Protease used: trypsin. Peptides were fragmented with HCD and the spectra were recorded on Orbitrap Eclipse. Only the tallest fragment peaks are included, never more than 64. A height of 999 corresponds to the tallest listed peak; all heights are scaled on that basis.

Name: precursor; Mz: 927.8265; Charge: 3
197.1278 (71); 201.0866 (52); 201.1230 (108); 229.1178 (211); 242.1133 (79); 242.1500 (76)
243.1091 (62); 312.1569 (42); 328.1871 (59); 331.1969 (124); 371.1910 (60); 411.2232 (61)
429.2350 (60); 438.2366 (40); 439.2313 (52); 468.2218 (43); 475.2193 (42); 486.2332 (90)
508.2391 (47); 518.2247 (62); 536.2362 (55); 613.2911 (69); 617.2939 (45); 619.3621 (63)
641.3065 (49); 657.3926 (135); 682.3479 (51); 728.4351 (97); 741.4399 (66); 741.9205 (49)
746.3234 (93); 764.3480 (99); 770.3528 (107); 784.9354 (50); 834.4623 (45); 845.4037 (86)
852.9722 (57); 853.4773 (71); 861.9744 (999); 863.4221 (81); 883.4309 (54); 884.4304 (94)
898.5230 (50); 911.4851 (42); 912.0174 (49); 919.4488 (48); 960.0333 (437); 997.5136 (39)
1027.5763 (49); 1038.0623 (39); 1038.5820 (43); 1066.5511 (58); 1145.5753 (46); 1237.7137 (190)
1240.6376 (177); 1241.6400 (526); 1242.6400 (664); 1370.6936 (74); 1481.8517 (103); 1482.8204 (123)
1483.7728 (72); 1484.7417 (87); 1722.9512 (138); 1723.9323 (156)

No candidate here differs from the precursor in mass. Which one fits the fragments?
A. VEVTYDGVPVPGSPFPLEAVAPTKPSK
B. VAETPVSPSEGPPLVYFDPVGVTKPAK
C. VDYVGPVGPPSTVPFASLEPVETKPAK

Selected: A, VEVTYDGVPVPGSPFPLEAVAPTKPSK. b and y ions with a match: 17 for A, 0 for B and 0 for C.

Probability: 0.99
Fragment matches: 197.1278 [VP internal]; 201.0866 [EA internal]; 201.1230 [a2]; 229.1178 [b2]; 242.1133 [PGS internal]; 242.1500 [AVA internal]; 328.1871 [b3]; 331.1969 [y3]; 371.1910 [EAVA internal]; 411.2232 [b4-H2O]; 429.2350 [b4]; 438.2366 [PVPGS internal]; 486.2332 [PGSPF internal]; 619.3621 [y12++]; 657.3926 [y6]; 728.4351 [y7]; 764.3480 [b7]; 784.9354 [y15++]; 845.4037 [b8-H2O]; 852.9722 [y17-H2O++]; 853.4773 [y17-H2O++ isotope]; 861.9744 [y17++]; 863.4221 [b8]; 898.5230 [y9]; 960.0333 [y19++]; 1027.5763 [y10]; 1237.7137 [y12]; 1481.8517 [y14]; 1722.9512 [y17]